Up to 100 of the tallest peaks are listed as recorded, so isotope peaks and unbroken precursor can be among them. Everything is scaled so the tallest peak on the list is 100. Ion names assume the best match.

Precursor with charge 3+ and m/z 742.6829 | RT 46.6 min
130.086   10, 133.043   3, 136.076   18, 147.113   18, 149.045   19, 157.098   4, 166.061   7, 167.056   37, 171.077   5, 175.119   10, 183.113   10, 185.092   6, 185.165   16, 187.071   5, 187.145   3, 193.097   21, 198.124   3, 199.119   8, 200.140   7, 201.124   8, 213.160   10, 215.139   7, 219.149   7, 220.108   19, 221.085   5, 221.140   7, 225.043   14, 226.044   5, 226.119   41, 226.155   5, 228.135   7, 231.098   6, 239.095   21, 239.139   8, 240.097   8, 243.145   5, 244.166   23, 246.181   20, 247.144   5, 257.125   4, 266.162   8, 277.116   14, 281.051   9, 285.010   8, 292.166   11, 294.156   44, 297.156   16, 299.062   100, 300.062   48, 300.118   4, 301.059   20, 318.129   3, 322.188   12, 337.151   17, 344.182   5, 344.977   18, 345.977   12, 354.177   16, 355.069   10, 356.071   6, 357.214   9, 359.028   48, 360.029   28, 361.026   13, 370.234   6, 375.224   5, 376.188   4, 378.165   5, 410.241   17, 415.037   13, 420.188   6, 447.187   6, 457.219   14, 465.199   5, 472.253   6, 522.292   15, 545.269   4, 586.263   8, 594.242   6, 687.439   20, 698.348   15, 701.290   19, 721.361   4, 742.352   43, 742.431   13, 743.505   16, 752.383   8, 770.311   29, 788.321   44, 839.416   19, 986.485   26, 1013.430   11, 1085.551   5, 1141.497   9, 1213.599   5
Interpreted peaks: y1+ +K at 147.11; y2+ +V at 246.18; y3+ +E at 375.22; y4+ +F at 522.29; y6+ +TE at 752.38; y7+ +S at 839.42; y8+ +F at 986.49; y9+ +V at 1085.55; b1+ +[Carbamidomethyl]-V at 157.10; b2+ +H at 294.16; b3+ +Y at 457.22; b4+ +E at 586.26; b5+ +D at 701.29; b6+ +S at 788.32; b8+ +PQ at 1013.43; b9+ +Q at 1141.50; y1-NH3+ at 130.09; y3-H2O+ at 357.21; b3-H2O++ at 220.11; b6-H2O+ at 770.31; a2+ at 266.16; int(DSP) at 300.12; int(STE) at 318.13; int(PQQ) at 354.18; int(FEV) at 376.19; int(TEF) at 378.17; int(FSTE) at 465.20; imm Y at 136.08
Candidate peptides:
- [Carbamidomethyl]-VHYEDSPQQVFSTEFEVK - 0.85
- VH[Carbamidomethyl]YEDSPQQVFSTEFEVK - 0.05
The doubt is over which residue is modified.
PTMs: carbamidomethylation on the N-terminus
Formula: C100H144N24O34
Monoisotopic mass: 2225.0277 Da
Precursor error: -0.4 ppm
Explained intensity: 30%
Protein match: Complement C3 (C3, A0A9L0SDT3)
Location: 207-224
Species: Equus caballus
Precursor neutral mass: 2225.027 Da
Order not fixed by the main ion series: P7-Q8, T13-E14

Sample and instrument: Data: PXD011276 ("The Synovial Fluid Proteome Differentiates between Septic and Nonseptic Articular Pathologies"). Sample source (organism): Equus caballus. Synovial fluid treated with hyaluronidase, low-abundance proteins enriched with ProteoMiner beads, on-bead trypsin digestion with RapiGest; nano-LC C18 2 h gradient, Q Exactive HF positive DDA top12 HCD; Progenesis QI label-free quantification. Experimental condition: material: synovial fluid; health: healthy; collection: post mortem, abattoir; extract: ProteoMiner low-abundance protein enrichment, on-bead tryptic digest. The proteins underwent trypsin digestion.